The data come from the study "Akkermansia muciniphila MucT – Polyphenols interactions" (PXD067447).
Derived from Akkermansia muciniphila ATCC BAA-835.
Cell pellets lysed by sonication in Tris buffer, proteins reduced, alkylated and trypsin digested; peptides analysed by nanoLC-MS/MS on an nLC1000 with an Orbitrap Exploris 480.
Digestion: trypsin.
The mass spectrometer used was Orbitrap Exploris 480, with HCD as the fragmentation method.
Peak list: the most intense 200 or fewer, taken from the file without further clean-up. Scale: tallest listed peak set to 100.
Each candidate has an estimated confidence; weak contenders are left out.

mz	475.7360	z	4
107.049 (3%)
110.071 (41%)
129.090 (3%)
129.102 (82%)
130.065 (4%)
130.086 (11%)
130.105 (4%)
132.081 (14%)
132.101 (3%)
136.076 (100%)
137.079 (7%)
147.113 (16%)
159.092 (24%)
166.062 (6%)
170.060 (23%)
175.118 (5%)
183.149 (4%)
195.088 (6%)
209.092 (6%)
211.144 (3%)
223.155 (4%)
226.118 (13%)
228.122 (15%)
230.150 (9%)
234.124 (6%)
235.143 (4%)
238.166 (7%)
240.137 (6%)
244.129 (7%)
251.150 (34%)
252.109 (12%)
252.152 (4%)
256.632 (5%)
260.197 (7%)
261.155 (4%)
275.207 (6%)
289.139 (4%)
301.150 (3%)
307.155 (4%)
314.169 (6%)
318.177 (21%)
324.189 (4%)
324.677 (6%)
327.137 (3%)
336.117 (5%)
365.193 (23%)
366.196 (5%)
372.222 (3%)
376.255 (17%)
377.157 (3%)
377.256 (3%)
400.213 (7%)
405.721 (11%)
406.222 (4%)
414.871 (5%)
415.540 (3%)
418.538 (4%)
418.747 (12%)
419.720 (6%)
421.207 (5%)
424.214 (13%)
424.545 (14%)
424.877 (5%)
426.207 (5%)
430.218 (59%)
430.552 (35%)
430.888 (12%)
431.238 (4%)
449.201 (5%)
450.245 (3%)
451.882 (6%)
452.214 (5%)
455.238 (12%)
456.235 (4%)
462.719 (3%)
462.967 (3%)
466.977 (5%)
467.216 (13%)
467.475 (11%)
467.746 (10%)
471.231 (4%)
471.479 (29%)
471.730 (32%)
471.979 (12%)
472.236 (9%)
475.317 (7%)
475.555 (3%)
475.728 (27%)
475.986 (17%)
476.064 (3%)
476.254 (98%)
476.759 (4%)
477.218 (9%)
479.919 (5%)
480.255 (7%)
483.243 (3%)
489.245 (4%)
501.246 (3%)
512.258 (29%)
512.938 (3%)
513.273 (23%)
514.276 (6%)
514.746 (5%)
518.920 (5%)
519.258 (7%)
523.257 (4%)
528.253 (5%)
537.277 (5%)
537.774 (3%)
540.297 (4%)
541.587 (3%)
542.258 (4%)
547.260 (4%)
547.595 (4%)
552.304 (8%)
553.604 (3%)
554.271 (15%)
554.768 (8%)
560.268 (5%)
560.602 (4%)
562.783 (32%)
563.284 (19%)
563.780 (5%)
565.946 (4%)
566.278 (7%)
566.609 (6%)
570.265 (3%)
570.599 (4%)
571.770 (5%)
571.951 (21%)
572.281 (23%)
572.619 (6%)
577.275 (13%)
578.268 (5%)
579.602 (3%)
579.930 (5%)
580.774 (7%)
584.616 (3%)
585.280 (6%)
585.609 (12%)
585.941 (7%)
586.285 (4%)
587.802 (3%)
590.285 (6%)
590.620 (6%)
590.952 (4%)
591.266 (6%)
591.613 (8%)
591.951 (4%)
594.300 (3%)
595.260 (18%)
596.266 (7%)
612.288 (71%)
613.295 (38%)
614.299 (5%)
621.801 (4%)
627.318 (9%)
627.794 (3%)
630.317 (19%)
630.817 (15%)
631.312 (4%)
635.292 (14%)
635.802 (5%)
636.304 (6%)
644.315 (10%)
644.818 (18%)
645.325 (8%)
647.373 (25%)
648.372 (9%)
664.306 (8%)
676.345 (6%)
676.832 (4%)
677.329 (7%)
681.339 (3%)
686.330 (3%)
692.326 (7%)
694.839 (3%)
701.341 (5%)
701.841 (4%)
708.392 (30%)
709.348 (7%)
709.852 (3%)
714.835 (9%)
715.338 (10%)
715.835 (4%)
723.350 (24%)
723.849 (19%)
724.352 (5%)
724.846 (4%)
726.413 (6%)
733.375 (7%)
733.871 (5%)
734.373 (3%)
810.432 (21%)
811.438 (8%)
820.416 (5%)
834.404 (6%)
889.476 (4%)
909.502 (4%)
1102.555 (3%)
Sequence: WGRPDLRENYTGHGNK
Reliability: 99%
Modifications: none | Chemical formula: C82H122N28O25 | Monoisotopic mass: 1898.9136 Da | Precursor mass error: +0.7 ppm | Share of listed intensity explained: 49% | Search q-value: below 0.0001 | Organism: Akkermansia muciniphila | Stretches of unproven order: G2-R3, P4-D5, L6-N9
Peaks accounted for: 147.113 [y(1) +K], 261.155 [y(2) +N], 318.177 [y(3) +G], 455.238 [y(4) +H], 228.122 [y(4) 2+], 512.258 [y(5) +G], 256.632 [y(5) 2+], 307.155 [y(6) 2+ +T], 644.818 [y(11) 2+], 430.218 [y(11) 3+], 571.951 [y(15) 3+], 400.213 [b(3) +WGR], 612.288 [b(5) +PD], 562.783 [b(9) 2+], 644.315 [b(10) 2+ +Y], 694.839 [b(11) 2+ +T], 723.350 [b(12) 2+ +G], 528.253 [b(13) 3+ +H], 547.260 [b(14) 3+ +G], 585.280 [b(15) 3+ +N], 129.102 [y(1)-H2O], 130.086 [y(1)-NH3], 244.129 [y(2)-NH3], 301.150 [y(3)-NH3], 636.304 [y(11)-NH3 2+], 595.260 [b(5)-NH3], 554.271 [b(9)-NH3 2+], 635.802 [b(10)-NH3 2+], 686.330 [b(11)-NH3 2+], 714.835 [b(12)-NH3 2+], 471.231 [p-H2O 4+], 471.479 [p-NH3 4+], 195.088 [int GH], 252.109 [int GHG], 426.207 [int GRPD], 110.071 [imm H], 136.076 [imm Y], 159.092 [imm W], 130.105 [y(1)-H2O isotope], 137.079 [imm Y isotope], 430.552 [y(11) 3+ isotope], 430.888 [y(11) 3+ 2nd isotope], 471.730 [p-NH3 4+ isotope], 471.979 [p-NH3 4+ 2nd isotope], 547.595 [b(14) 3+ isotope], 554.768 [b(9)-NH3 2+ isotope], 563.284 [b(9) 2+ isotope], 572.281 [y(15) 3+ isotope], 572.619 [y(15) 3+ 2nd isotope], 585.609 [b(15) 3+ isotope], 585.941 [b(15) 3+ 2nd isotope], 596.266 [b(5)-NH3 isotope], 613.295 [b(5) isotope], 614.299 [b(5) 2nd isotope], 645.325 [y(11) 2+ isotope], 715.338 [b(12)-NH3 2+ isotope], 715.835 [b(12)-NH3 2+ 2nd isotope], 723.849 [b(12) 2+ isotope], 724.352 [b(12) 2+ 2nd isotope]
Probably co-isolated: LHNPDYGKKPSEVVYGDVTKK [z=5] - 251.150 [b(2)], 275.207 [y(2)], 365.193 [b(3)], 376.255 [y(3)], 577.275 [b(5)], 647.373 [y(6)], 810.432 [y(7)], 909.502 [y(8)]